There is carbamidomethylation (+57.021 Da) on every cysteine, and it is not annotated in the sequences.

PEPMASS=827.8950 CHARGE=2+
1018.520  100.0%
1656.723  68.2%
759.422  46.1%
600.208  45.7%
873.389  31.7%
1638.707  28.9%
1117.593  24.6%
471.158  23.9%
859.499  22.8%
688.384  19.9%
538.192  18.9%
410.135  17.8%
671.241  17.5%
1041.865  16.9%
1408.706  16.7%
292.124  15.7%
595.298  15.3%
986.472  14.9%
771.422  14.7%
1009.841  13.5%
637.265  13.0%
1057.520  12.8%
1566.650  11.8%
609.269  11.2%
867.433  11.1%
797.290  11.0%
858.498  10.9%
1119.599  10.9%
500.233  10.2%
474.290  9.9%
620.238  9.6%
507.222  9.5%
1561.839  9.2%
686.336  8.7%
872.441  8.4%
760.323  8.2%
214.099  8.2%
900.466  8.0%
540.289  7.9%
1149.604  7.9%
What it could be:
#1 MDYQVCVADVDVLK, 99%
Modifications: only the fixed ones
Formula: C71H115N17O24S2
Calculated monoisotopic mass: 1653.7742 Da
Intensity explained: 40%
Source protein: Threonine synthase-like 1 (Thnsl1, Q8BH55)
Position in protein: 718-731
Protein's organism: Mus musculus
Stretches of unproven order: M1-D2, D9-V10, D11-K14
Matched peaks: 410.135 b3; 474.290 y4; 538.192 b4; 609.269 a5; 620.238 b5-NH3; 637.265 b5; 688.384 y6; 759.422 y7; 797.290 b6; 858.498 y8; 1018.520 y9; 1117.593 y10; 1408.706 y12

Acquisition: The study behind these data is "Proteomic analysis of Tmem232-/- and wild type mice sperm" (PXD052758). Taxon: Mus musculus. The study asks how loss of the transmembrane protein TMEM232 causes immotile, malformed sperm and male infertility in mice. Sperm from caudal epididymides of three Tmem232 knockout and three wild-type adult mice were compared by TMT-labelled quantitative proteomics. The protease used was trypsin. The instrument in this experiment was timsTOF Pro. Peaks come from MaxQuant's processed lists, in which most multiply charged fragments are given as 1+.